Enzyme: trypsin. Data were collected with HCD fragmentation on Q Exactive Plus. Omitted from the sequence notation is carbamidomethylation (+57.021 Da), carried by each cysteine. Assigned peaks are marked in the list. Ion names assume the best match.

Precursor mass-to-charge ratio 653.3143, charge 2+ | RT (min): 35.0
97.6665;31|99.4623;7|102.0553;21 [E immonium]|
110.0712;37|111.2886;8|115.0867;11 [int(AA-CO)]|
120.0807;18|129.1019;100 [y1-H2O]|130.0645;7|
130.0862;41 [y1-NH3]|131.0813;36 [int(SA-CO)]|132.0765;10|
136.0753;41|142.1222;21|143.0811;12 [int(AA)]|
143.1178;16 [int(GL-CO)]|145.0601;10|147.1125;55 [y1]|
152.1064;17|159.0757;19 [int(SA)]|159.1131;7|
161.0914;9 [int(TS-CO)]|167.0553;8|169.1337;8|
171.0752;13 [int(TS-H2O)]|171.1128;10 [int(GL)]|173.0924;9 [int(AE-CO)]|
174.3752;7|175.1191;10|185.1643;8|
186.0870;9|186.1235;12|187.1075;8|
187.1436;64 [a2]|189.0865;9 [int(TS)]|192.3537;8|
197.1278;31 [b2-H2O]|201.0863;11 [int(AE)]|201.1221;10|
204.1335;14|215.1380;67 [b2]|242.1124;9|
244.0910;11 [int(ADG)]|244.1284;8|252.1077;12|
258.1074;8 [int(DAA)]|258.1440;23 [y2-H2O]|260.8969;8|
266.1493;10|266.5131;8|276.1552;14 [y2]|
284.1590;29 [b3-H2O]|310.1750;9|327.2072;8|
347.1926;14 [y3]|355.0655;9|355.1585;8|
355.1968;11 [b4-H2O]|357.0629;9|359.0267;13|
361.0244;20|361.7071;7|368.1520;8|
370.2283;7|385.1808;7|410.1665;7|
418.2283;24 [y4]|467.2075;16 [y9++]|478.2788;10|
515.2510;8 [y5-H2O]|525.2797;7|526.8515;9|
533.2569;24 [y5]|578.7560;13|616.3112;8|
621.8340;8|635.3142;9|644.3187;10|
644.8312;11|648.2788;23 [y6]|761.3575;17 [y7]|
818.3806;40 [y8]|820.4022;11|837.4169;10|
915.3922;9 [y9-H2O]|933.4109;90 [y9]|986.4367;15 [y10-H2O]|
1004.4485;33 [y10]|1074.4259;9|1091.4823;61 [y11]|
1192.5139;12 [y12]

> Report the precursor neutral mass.
M = (m/z − 1.00728) × 2 = 1304.614 Da.

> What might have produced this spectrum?
LTSADGLN[Deamidated]DAAEK 99%